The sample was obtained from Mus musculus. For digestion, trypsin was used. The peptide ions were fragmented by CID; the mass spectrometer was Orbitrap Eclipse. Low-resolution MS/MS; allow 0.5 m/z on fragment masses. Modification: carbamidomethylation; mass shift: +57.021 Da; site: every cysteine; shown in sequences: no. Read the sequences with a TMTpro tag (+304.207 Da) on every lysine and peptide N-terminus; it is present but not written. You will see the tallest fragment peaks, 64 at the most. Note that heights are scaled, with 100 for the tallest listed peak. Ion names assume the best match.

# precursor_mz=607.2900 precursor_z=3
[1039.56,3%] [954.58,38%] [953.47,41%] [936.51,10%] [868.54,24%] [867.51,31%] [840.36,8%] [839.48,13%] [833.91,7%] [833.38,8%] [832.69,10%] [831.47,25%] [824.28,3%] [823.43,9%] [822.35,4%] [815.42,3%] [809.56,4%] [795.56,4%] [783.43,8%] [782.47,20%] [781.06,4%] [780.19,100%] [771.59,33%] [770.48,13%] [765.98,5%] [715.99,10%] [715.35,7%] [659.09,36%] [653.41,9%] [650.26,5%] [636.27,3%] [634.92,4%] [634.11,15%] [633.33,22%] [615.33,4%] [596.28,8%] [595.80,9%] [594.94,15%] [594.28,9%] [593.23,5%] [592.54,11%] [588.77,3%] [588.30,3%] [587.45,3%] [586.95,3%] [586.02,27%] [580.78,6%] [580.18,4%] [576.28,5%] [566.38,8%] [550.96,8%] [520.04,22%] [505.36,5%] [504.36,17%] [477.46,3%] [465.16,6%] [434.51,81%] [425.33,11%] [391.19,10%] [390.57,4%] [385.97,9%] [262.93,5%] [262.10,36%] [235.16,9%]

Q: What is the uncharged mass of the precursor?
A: 1818.848 Da, where the mass equals 3 times (m/z − 1.00728).

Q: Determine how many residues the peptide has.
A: 13 residues.

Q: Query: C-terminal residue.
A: Arginine (R)

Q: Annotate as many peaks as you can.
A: 262.10 = y_2 +SR | 391.19 = y_3 +E | 504.36 = y_4 +L | 633.33 = y_5 +E | 770.48 = y_6 +H | 385.97 = y_6++ | 867.51 = y_7 +P | 434.51 = y_7++ | 520.04 = y_9++ +GN | 566.38 = b_2 +CT | 653.41 = b_3 +S | 782.47 = b_4 +E | 839.48 = b_5 +G | 953.47 = b_6 +N | 477.46 = b_6++ | 594.28 = b_8++ +PH | 659.09 = b_9++ +E | 715.35 = b_10++ +L | 780.19 = b_11++ +E | 823.43 = b_12++ +S | 615.33 = y_5-H2O | 425.33 = y_7-H2O++ | 936.51 = b_6-NH3 | 505.36 = y_4 isotope | 783.43 = b_4 isotope | 840.36 = b_5 isotope

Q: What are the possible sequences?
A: CTSEGNPHELESR (prob. 0.99)

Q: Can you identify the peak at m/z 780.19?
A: Assignment for m/z 780.19: b_11++, i.e. the first 11 residues (CTSEGNPHELE), charge 2+.

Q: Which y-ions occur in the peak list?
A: y2, y3, y4, y5, y6, y7 and y9.